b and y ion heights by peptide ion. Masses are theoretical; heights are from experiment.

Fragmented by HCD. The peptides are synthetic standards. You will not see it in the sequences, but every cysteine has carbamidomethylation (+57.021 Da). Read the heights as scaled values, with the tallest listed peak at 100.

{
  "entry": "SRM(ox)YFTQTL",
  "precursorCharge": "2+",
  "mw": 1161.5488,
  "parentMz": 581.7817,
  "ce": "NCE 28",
  "msms": [[132.102, 23, "y1"], [233.150, 88, "y2"], [244.140, 4, "b2"], [351.157, 5, "b5^2"], [361.208, 5, "y3"], [391.176, 4, "b3"], [401.681, 17, "b6^2"], [462.256, 3, "y4"], [465.711, 11, "b7^2"], [516.234, 32, "b8^2"], [554.239, 17, "b4"], [609.324, 3, "y5"], [701.308, 68, "b5"], [802.355, 53, "b6"], [930.414, 100, "b7"], [1031.462, 19, "b8"]]
}

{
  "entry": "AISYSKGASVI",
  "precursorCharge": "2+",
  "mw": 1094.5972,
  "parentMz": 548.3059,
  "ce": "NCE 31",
  "msms": [[132.102, 35, "y1"], [185.128, 52, "b2"], [231.170, 7, "y2"], [272.160, 13, "b3"], [433.224, 1, "b9^2"], [435.224, 1, "b4"], [512.787, 2, "y10^2"], [522.256, 3, "b5"], [574.356, 8, "y6"], [661.388, 21, "y7"], [707.372, 1, "b7"], [778.409, 4, "b8"], [824.451, 14, "y8"], [865.441, 19, "b9"], [911.483, 100, "y9"], [964.510, 10, "b10"]]
}

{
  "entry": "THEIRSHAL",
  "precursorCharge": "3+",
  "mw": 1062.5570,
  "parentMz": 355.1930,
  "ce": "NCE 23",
  "msms": [[132.102, 32, "y1"], [203.139, 22, "y2"], [239.114, 35, "b2"], [348.711, 30, "y6^2"], [368.156, 16, "b3"], [413.233, 46, "y7^2"], [431.220, 100, "b7^2"], [466.738, 46, "b8^2"], [481.762, 62, "y8^2"], [696.415, 5, "y6"], [825.458, 5, "y7"]]
}

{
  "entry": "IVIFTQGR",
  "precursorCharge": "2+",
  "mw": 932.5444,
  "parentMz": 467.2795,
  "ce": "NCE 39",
  "msms": [[175.119, 16, "y1"], [213.160, 47, "b2"], [232.140, 7, "y2"], [326.244, 1, "b3"], [360.199, 8, "y3"], [461.247, 39, "y4"], [608.315, 75, "y5"], [721.399, 100, "y6"], [820.468, 18, "y7"]]
}

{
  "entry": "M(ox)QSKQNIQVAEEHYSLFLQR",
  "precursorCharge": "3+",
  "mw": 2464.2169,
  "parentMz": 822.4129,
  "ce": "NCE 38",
  "msms": [[175.119, 34, "y1"], [276.101, 22, "b2"], [303.178, 10, "y2"], [363.133, 17, "b3"], [416.262, 18, "y3"], [423.711, 4, "b7^2"], [487.740, 9, "b8^2"], [532.288, 18, "y8^2"], [537.274, 9, "b9^2"], [563.330, 23, "y4"], [619.287, 5, "b5"], [676.414, 24, "y5"], [696.849, 9, "y11^2"], [733.330, 11, "b6"], [746.383, 4, "y12^2"], [763.446, 89, "y6"], [846.414, 5, "b7"], [926.509, 100, "y7"], [1063.568, 39, "y8"], [1192.611, 28, "y9"], [1321.654, 20, "y10"], [1392.691, 34, "y11"], [1491.759, 12, "y12"]]
}

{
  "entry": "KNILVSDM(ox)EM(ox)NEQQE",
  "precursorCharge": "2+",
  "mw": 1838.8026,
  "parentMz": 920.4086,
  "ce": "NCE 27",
  "msms": [[148.060, 5, "y1"], [243.145, 8, "b2"], [276.119, 30, "y2"], [356.229, 22, "b3"], [404.178, 11, "y3"], [469.313, 33, "b4"], [533.220, 2, "y4"], [568.382, 100, "b5"], [647.263, 5, "y5"], [654.302, 2, "b11^2"], [655.414, 12, "b6"], [718.823, 13, "b12^2"], [770.441, 10, "b7"], [782.853, 11, "b13^2"], [794.299, 4, "y6"], [917.476, 5, "b8"], [923.341, 3, "y7"], [1046.519, 9, "b9"], [1070.376, 2, "y8"], [1193.554, 8, "b10"], [1272.435, 7, "y10"], [1307.597, 4, "b11"], [1371.504, 2, "y11"], [1436.640, 8, "b12"], [1564.698, 3, "b13"]]
}

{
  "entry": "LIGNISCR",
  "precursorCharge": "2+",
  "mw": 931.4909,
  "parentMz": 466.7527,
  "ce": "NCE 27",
  "msms": [[227.175, 15, "b2"], [284.197, 2, "b3"], [335.150, 2, "y2"], [398.240, 2, "b4"], [410.211, 3, "y7^2"], [422.182, 15, "y3"], [535.266, 6, "y4"], [649.309, 7, "y5"], [706.330, 100, "y6"], [819.414, 7, "y7"]]
}

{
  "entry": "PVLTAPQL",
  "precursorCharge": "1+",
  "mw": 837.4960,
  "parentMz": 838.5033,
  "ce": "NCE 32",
  "msms": [[197.128, 28, "b2"], [260.160, 8, "y2"], [310.213, 26, "b3"], [357.213, 100, "y3"], [411.260, 19, "b4"], [428.250, 13, "y4"], [482.297, 22, "b5"], [579.350, 4, "b6"]]
}

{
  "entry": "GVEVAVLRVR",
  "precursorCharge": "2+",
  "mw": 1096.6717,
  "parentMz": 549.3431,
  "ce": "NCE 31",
  "msms": [[157.097, 48, "b2"], [175.119, 68, "y1"], [274.187, 14, "y2"], [286.140, 70, "b3"], [357.243, 12, "y6^2"], [385.208, 7, "b4"], [406.777, 100, "y7^2"], [456.245, 19, "b5"], [471.298, 59, "y8^2"], [543.373, 18, "y4"], [642.441, 20, "y5"], [713.478, 50, "y6"], [812.547, 24, "y7"], [824.499, 23, "b8"], [923.567, 38, "b9"], [941.589, 21, "y8"]]
}

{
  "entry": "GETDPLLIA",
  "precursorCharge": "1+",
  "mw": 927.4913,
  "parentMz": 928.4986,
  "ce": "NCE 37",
  "msms": [[187.071, 100, "b2"], [203.139, 9, "y2"], [288.119, 30, "b3"], [316.223, 3, "y3"], [403.146, 52, "b4"], [500.199, 37, "b5"], [526.360, 7, "y5"], [613.283, 58, "b6"], [726.367, 45, "b7"], [839.451, 2, "b8"]]
}

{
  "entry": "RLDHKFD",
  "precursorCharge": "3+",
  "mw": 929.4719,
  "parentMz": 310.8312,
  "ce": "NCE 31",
  "msms": [[134.045, 29, "y1"], [261.643, 14, "b4^2"], [270.192, 23, "b2"], [273.637, 9, "y4^2"], [281.113, 4, "y2"], [325.690, 36, "b5^2"], [385.219, 100, "b3"], [399.224, 9, "b6^2"], [409.208, 11, "y3"], [522.278, 34, "b4"], [546.267, 3, "y4"], [650.373, 3, "b5"]]
}

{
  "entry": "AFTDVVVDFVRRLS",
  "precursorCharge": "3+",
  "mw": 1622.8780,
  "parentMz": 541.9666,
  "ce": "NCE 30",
  "msms": [[219.113, 13, "b2"], [320.160, 2, "b3"], [389.240, 14, "y6^2"], [446.754, 1, "y7^2"], [496.288, 10, "y8^2"], [545.822, 21, "y9^2"], [595.356, 27, "y10^2"], [652.870, 32, "y11^2"], [703.394, 100, "y12^2"], [776.928, 5, "y13^2"]]
}

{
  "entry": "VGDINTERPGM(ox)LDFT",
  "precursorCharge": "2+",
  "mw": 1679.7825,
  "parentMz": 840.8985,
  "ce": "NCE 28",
  "msms": [[120.066, 3, "y1"], [157.097, 7, "b2"], [267.134, 29, "y2"], [272.124, 100, "b3"], [382.161, 2, "y3"], [385.208, 17, "b4"], [495.245, 3, "y4"], [499.251, 11, "b5"], [593.780, 11, "b11^2"], [600.299, 5, "b6"], [642.280, 1, "y5"], [650.322, 6, "b12^2"], [705.340, 2, "y12^2"], [707.835, 38, "b13^2"], [729.341, 6, "b7"], [781.369, 14, "b14^2"], [791.364, 2, "y14^2"], [796.355, 32, "y7"], [885.442, 57, "b8"], [952.456, 19, "y8"], [1039.517, 3, "b10"], [1081.498, 16, "y9"], [1182.546, 25, "y10"], [1186.552, 11, "b11"], [1296.589, 42, "y11"], [1299.636, 8, "b12"], [1409.673, 4, "y12"], [1414.663, 16, "b13"], [1524.700, 2, "y13"], [1581.721, 3, "y14"]]
}

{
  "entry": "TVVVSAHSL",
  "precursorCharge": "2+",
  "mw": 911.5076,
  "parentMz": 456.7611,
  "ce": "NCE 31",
  "msms": [[110.071, 23, "imm. H"], [132.102, 15, "y1"], [201.123, 100, "b2"], [300.192, 19, "b3"], [356.193, 42, "y3"], [427.230, 12, "y4"], [514.262, 48, "y5"], [613.330, 43, "y6"], [694.388, 18, "b7"], [712.399, 69, "y7"]]
}